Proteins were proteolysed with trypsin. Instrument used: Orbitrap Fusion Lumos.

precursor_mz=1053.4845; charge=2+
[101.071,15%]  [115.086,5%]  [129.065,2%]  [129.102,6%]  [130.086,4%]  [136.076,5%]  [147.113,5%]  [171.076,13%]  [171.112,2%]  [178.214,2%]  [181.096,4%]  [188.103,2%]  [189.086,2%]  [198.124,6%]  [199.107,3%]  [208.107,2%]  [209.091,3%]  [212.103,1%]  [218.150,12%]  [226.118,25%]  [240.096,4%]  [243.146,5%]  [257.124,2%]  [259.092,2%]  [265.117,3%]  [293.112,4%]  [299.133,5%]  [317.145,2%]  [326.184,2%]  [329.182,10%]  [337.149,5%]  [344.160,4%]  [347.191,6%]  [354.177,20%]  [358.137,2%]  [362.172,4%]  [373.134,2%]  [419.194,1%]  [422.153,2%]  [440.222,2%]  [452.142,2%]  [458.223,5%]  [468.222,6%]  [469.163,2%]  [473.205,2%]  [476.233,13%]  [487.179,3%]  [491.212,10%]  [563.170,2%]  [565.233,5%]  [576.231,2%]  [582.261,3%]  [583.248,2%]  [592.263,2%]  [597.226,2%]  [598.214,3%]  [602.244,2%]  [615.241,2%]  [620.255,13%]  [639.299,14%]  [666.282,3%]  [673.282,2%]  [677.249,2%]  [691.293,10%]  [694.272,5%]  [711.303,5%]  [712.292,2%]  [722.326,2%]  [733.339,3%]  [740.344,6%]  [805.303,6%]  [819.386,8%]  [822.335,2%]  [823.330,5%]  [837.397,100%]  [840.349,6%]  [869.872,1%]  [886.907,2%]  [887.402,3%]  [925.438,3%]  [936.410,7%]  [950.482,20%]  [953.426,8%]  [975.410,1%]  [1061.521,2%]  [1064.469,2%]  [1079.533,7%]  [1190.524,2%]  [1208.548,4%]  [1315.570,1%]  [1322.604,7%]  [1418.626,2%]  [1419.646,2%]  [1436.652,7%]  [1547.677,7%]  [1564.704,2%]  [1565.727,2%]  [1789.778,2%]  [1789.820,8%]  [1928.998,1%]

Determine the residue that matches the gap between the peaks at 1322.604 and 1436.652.
The residue matching the gap of 114.048 is asparagine (N), residue mass 114.043.

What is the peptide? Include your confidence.
STQPQQNNEELPTYEEAK
Estimated confidence: firm

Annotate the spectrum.
837.397	y7
226.118	int. QP
354.177	int. QPQ
950.482	y8
101.071	imm Q
639.299	y5
620.255	int. PTYEE
171.076	b2-H2O
476.233	y4
218.150	y2
491.212	int. PTYE
329.182	y3-H2O
691.293	int. PTYEEA
819.386	y7-H2O
1789.820	y15
1322.604	y11
1436.652	y12
1079.533	y9
1547.677	y13-NH3
129.102	y1-H2O
740.344	y6
347.191	y3
198.124	int. QP-CO
468.222	int. PQQN
147.113	y1
299.133	b3-H2O
458.223	y4-H2O
711.303	int. PQQNNE
136.076	imm Y
362.172	int. PTY
293.112	int. YE
344.160	int. PTY-H2O
130.086	y1-NH3
181.096	int. PT-H2O
887.402	y15-NH3^2+i
582.261	int. PQQNN
487.179	int. NNEE
199.107	int. PT
265.117	int. TY
422.153	int. YEE
259.092	int. EE
886.907	y15-NH3^2
257.124	int. QQ
1061.521	y9-H2O
317.145	b3
1418.626	y12-H2O
358.137	int. NNE
373.134	int. NEE
189.086	b2
722.326	y6-H2O
171.112	int. PT-CO
1564.704	y13

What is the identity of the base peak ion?
The peak at m/z 837.397 is the ion y7, which here means the last 7 residues (PTYEEAK), charge 1+.

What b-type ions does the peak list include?
b2 and b3.

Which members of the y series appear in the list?
y1, y2, y3, y4, y5, y6, y7, y8, y9, y11, y12, y13 and y15.